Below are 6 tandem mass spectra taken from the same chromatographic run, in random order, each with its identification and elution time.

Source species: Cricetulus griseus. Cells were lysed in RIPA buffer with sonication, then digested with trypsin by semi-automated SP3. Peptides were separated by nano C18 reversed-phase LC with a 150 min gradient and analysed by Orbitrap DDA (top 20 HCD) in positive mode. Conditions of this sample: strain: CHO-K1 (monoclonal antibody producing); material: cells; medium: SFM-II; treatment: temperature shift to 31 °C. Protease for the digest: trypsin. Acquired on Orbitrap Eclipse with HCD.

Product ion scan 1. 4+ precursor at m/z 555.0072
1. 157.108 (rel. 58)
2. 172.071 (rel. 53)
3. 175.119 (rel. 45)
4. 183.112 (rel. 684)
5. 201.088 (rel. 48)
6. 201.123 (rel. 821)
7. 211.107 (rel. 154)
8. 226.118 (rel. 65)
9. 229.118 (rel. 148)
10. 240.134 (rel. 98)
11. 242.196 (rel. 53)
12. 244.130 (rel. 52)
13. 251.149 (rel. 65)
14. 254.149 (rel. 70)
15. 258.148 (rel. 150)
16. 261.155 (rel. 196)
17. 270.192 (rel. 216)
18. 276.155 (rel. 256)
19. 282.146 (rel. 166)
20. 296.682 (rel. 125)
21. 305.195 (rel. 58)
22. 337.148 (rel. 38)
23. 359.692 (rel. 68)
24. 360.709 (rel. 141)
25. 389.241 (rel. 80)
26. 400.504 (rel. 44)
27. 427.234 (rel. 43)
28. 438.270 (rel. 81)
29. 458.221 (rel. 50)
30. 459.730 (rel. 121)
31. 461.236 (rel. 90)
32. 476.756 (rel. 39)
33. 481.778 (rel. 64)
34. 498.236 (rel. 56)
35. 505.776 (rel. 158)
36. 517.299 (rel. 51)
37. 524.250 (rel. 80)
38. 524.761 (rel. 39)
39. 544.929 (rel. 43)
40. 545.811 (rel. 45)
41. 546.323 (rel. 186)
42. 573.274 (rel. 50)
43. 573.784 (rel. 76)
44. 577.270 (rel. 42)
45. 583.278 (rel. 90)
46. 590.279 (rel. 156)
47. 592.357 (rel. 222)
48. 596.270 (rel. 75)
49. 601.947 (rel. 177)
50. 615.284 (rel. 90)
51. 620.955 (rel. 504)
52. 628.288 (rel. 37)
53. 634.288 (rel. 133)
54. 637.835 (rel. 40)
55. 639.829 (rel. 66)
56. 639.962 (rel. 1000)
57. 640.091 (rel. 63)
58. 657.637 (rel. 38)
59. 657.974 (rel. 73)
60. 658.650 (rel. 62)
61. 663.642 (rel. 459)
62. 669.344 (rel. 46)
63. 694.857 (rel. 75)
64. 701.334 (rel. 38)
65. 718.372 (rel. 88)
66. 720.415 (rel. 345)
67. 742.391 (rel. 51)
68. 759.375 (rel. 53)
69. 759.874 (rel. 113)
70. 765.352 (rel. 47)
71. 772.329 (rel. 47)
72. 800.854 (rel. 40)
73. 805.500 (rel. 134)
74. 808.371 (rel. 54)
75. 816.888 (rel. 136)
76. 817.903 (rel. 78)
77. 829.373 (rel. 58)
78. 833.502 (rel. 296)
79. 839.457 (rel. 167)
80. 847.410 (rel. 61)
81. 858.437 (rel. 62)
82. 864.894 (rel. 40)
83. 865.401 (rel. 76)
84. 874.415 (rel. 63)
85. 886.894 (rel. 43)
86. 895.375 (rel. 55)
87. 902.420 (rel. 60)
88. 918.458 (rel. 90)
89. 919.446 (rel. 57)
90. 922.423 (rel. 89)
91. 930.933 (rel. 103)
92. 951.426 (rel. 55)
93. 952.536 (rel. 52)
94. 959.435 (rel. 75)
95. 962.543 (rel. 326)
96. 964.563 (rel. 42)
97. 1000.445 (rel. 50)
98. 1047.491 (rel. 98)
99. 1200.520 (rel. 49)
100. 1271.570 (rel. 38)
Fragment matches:
  261.16 y2
  461.24 y4
  590.28 y5
  718.37 y6
  359.69 y6++
  847.41 y7
  918.46 y8
  459.73 y8++
  1047.49 y9
  524.25 y9++
  573.78 y10++
  637.84 y11++
  694.86 y12++
  759.38 y13++
  816.89 y14++
  544.93 y14+++
  902.42 y16++
  601.95 y16+++
  930.93 y17++
  620.96 y17+++
  959.44 y18++
  639.96 y18+++
  663.64 y19+++
  229.12 b2
  244.13 y2-NH3
  808.37 y14-NH3++
  864.89 y15-H2O++
  865.40 y15-NH3++
  922.42 y17-NH3++
  211.11 b2-H2O
  282.15 b3-H2O
  201.12 a2
  172.07 internal GN
  201.09 internal EA
  458.22 internal EAEK
Peptide matches:
* EVAGGGNDENKVEAEKEAENK, 0.99
Further peaks fit a co-eluting peptide: RLPPQQIEK (2+), giving b2 270.19, y2 276.16, y3 389.24, y4 517.30, b5 592.36, b6 720.42, b7 833.50, y7 839.46, b8 962.54
RT (min): 26.8

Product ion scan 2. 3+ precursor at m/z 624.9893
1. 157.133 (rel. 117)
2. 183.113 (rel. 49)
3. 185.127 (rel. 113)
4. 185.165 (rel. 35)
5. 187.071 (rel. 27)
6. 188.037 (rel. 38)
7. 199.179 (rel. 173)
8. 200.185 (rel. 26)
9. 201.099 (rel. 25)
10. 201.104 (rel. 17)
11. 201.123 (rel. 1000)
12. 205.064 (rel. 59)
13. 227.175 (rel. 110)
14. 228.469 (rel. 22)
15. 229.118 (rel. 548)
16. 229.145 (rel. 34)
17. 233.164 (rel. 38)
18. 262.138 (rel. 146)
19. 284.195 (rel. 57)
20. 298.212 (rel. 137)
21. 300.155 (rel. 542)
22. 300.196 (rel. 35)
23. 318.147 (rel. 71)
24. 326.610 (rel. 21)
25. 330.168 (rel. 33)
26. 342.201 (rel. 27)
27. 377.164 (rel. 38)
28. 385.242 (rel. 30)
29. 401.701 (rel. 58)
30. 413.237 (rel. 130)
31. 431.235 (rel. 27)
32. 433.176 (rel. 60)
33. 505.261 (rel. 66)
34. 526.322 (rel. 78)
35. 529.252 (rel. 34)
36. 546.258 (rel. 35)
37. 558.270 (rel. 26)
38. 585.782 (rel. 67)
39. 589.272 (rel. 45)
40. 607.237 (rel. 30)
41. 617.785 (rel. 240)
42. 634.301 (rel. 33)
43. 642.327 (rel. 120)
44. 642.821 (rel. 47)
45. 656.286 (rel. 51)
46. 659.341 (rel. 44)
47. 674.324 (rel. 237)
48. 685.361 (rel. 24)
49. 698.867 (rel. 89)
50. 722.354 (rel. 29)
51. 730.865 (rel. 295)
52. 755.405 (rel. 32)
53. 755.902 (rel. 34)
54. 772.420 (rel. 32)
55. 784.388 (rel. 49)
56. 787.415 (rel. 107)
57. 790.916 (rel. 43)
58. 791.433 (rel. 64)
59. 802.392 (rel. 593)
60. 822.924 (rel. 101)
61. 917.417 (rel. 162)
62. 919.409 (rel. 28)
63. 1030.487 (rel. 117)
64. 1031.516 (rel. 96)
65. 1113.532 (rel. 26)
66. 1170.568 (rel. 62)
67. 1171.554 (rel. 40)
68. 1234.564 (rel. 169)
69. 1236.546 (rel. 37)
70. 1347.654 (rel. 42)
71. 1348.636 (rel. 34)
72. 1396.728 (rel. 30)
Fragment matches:
  262.14 y2
  377.16 y3
  505.26 y4
  634.30 y5
  802.39 y7
  401.70 y7++
  917.42 y8
  1030.49 y9
  589.27 y10++
  1234.56 y11
  617.79 y11++
  1347.65 y12
  674.32 y12++
  730.87 y13++
  787.42 y14++
  822.92 y15++
  229.12 b2
  300.16 b3
  413.24 b4
  526.32 b5
  784.39 y7-H2O
  1113.53 y10-CH4SO
  585.78 y11-CH4SO++
  642.33 y12-CH4SO++
  1396.73 y13-CH4SO
  698.87 y13-CH4SO++
  722.35 y13-NH3++
  755.41 y14-CH4SO++
  201.12 a2
  385.24 a4
  157.13 internal LA-CO
  185.13 internal LA
  199.18 internal IL-CO
  205.06 internal GM[Oxidation]
  227.18 internal IL
  284.20 internal LLG
  298.21 internal LAI
  318.15 internal LGM[Oxidation]
  433.18 internal GM[Oxidation]LD
  656.29 internal PAEKDD
  200.19 internal IL-CO isotope
  755.90 y14-CH4SO++ isotope
Peptide matches:
* DLAILLGM[Oxidation]LDPAEKDDK, 0.99
RT (min): 131.2

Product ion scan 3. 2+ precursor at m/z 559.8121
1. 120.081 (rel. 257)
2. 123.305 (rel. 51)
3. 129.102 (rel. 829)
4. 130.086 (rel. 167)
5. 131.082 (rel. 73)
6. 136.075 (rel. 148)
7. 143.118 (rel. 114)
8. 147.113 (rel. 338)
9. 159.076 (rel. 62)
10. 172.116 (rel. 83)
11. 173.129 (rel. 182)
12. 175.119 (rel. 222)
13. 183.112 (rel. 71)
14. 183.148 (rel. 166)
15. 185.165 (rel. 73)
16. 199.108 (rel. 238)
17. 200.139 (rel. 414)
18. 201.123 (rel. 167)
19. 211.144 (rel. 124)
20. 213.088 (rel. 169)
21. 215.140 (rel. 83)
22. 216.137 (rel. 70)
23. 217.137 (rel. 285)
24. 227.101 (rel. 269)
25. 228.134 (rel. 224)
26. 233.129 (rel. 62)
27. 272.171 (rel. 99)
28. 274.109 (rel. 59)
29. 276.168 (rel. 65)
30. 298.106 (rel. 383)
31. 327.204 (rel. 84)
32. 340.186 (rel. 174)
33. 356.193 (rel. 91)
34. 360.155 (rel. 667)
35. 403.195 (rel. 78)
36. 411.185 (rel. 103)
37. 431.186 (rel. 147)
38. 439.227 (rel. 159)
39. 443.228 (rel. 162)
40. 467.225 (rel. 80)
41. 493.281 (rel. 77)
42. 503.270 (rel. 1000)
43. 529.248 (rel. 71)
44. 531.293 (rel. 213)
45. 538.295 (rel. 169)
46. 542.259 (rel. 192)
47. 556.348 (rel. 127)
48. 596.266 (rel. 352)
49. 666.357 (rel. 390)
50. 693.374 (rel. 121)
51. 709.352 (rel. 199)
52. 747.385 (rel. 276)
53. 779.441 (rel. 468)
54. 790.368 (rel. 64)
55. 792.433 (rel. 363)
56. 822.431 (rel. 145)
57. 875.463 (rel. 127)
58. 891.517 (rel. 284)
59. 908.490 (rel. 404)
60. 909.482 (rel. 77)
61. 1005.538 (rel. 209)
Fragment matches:
  175.12 y1
  276.17 y2
  439.23 y3
  538.30 y4
  666.36 y5
  779.44 y6
  908.49 y7
  1005.54 y8
  503.27 y8++
  211.14 b2
  340.19 b3
  183.15 a2
  136.08 immonium Y
Peptide matches:
* LPELQVYTR, 0.99
RT (min): 72.3

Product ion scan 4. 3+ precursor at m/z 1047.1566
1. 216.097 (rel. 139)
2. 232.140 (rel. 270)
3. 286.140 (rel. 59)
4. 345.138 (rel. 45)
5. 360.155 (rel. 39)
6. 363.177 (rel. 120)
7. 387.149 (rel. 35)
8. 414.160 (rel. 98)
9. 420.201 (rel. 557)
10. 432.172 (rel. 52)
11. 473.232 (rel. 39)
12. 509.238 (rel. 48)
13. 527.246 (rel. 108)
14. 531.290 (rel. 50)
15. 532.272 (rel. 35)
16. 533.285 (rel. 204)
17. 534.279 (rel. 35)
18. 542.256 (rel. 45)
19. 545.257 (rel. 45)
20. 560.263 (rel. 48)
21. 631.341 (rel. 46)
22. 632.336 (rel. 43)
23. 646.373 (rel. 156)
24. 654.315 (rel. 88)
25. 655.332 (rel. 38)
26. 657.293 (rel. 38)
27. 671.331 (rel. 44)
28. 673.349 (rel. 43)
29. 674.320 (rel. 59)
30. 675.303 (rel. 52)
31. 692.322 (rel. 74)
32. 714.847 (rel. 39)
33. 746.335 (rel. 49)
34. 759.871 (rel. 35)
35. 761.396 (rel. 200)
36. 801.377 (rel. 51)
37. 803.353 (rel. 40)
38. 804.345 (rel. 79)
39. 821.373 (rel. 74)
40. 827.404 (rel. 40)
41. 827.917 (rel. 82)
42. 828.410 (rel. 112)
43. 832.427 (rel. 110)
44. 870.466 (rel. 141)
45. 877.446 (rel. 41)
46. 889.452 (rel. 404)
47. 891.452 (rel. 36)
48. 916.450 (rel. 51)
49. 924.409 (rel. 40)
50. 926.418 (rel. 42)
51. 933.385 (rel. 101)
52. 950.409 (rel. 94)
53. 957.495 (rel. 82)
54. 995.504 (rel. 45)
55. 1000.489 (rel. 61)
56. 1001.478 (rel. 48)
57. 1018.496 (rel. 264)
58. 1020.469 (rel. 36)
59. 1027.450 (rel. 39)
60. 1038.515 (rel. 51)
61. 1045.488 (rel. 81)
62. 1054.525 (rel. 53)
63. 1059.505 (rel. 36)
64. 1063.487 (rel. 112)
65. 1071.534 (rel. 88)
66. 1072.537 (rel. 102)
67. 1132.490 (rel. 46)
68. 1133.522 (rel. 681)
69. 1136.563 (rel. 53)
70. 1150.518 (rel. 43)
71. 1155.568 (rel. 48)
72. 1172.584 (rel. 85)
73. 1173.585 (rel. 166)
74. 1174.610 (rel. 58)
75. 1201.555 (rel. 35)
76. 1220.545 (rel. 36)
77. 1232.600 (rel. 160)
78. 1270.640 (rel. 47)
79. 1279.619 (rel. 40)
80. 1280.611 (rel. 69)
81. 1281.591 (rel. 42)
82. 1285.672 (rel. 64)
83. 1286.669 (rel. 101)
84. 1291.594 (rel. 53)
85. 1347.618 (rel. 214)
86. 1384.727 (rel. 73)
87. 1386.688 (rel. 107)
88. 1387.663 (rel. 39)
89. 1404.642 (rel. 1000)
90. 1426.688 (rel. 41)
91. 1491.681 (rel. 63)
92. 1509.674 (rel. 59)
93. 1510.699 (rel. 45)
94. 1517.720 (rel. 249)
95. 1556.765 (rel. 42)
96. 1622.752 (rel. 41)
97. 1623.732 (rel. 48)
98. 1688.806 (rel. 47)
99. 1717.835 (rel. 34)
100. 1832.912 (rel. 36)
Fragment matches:
  232.14 y2
  363.18 y3
  420.20 y4
  533.29 y5
  646.37 y6
  761.40 y7
  832.43 y8
  889.45 y9
  1018.50 y10
  1133.52 y11
  1232.60 y12
  1347.62 y13
  674.32 y13++
  1404.64 y14
  1517.72 y15
  916.45 y19++
  216.10 b2
  345.14 b3
  432.17 b4
  545.26 b5
  692.32 b6
  821.37 b7
  950.41 b8
  1063.49 b9
  1150.52 b10
  1509.67 b15
  1622.75 b16
  1000.49 y10-H2O
  1001.48 y10-NH3
  414.16 b4-H2O
  527.25 b5-H2O
  675.30 b6-NH3
  803.35 b7-H2O
  804.35 b7-NH3
  933.39 b8-NH3
  1045.49 b9-H2O
  1220.55 b11-NH3
  1717.84 b17-H2O
  286.14 internal IGD
  387.15 internal GDVD
Peptide matches:
* NTESLFEELSSAGSGLIGDVDEGADLLGMGR, 0.99
RT (min): 142.3

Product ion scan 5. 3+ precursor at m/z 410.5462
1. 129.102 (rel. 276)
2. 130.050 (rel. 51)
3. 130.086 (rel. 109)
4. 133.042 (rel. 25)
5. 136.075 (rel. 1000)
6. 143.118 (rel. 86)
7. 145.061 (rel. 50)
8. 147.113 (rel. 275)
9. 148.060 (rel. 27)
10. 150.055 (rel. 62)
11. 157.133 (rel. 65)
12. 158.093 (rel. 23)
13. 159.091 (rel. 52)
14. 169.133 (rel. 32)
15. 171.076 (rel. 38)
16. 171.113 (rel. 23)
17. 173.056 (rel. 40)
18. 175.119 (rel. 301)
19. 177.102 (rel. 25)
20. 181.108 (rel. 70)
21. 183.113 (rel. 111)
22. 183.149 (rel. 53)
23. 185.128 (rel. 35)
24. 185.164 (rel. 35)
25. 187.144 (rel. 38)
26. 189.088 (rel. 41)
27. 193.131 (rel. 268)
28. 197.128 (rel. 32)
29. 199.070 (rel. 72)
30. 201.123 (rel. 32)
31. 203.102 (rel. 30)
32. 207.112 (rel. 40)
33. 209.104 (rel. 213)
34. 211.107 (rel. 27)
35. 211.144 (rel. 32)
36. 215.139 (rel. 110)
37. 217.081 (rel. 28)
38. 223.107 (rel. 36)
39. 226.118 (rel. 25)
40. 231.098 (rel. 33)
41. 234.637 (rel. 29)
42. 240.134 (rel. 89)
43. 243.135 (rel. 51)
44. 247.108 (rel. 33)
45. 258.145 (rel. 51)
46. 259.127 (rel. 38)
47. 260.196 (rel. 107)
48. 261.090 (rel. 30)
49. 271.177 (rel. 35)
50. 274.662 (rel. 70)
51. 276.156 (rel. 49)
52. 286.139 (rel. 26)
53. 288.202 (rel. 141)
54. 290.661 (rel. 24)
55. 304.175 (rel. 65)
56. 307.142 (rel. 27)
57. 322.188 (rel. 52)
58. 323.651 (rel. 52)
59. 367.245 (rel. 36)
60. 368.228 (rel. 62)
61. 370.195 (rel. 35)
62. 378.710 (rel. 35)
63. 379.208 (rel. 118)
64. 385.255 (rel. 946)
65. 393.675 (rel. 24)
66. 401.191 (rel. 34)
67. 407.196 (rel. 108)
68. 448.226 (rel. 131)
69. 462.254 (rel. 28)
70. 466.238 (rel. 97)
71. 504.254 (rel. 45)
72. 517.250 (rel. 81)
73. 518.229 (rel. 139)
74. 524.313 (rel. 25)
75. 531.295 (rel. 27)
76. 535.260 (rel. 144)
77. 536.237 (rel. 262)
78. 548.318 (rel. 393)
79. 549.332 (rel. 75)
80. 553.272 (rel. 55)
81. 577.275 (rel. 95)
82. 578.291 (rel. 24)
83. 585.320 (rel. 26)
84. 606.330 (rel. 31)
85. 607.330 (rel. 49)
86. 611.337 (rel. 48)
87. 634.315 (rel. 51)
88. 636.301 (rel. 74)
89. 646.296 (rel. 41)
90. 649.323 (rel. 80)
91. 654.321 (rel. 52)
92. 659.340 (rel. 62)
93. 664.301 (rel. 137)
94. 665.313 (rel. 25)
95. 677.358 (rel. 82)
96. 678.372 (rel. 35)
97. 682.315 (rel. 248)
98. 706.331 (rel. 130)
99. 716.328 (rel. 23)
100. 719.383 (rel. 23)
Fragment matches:
  175.12 y1
  288.20 y2
  385.26 y3
  193.13 y3++
  548.32 y4
  274.66 y4++
  677.36 y5
  209.10 b2
  322.19 b3
  379.21 b4
  466.24 b5
  553.27 b6
  682.32 b7
  158.09 y1-NH3
  271.18 y2-NH3
  367.25 y3-H2O
  368.23 y3-NH3
  531.30 y4-NH3
  304.18 b3-H2O
  448.23 b5-H2O
  535.26 b6-H2O
  664.30 b7-H2O
  181.11 a2
  654.32 a7
  143.12 internal LG-CO
  145.06 internal GS
  157.13 internal AL-CO
  171.11 internal LG
  183.15 internal PI-CO
  185.13 internal AL
  189.09 internal SE-CO
  199.07 internal SE-H2O
  211.14 internal PI
  217.08 internal SE
  240.13 internal LGS-H2O
  258.15 internal LGS
  136.08 immonium Y
Peptide matches:
* HALGSSEYPIR, 0.99
Further peaks fit a co-eluting peptide: DGLEMEK (2+), giving y1 147.11, b2 173.06, y2 276.16, b3 286.14, y3 407.20, y4 536.24, y5 649.32
RT (min): 39.5

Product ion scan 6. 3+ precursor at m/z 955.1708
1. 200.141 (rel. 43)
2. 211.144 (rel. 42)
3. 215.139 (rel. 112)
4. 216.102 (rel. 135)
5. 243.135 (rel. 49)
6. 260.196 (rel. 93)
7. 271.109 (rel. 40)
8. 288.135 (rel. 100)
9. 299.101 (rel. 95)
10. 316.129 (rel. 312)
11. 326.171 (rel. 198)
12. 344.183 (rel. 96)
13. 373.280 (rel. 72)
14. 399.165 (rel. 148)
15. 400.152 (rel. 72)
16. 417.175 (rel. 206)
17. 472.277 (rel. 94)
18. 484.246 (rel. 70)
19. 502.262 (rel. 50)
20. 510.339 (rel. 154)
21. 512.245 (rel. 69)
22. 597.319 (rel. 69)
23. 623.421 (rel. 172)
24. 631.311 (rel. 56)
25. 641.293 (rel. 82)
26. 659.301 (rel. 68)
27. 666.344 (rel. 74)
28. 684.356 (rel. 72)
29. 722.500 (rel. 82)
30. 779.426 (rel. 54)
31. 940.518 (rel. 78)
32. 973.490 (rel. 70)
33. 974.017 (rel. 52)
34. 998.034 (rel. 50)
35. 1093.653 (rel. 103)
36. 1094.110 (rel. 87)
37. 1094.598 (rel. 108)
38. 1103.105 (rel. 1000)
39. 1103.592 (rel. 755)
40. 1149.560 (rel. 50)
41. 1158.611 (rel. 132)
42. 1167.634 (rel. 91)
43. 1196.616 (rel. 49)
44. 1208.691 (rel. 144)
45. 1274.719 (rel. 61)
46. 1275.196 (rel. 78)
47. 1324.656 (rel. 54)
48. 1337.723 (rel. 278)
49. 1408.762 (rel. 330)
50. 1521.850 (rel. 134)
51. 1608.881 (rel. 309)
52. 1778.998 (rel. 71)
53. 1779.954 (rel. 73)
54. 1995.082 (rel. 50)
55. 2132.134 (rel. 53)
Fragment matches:
  260.20 y2
  373.28 y3
  510.34 y4
  623.42 y5
  722.50 y6
  1093.65 y9
  1208.69 y10
  1337.72 y11
  1408.76 y12
  1521.85 y13
  1608.88 y14
  1779.00 y16
  940.52 y17++
  1995.08 y18
  998.03 y18++
  1103.11 y20++
  1167.63 y21++
  316.13 b2
  417.18 b3
  659.30 b5
  1094.11 y20-H2O++
  1094.60 y20-NH3++
  1158.61 y21-H2O++
  399.17 b3-H2O
  512.25 b4-H2O
  641.29 b5-H2O
  1324.66 b12-H2O
  288.14 a2
  631.31 a5
  211.14 internal PL
  215.14 internal TL
  243.14 internal LE
  326.17 internal PLD
  344.18 internal ETL
  597.32 internal PLDTGL
Peptide matches:
* WETLEPLDTGLSLAEDEELVLHLLK, 0.99
RT (min): 138.5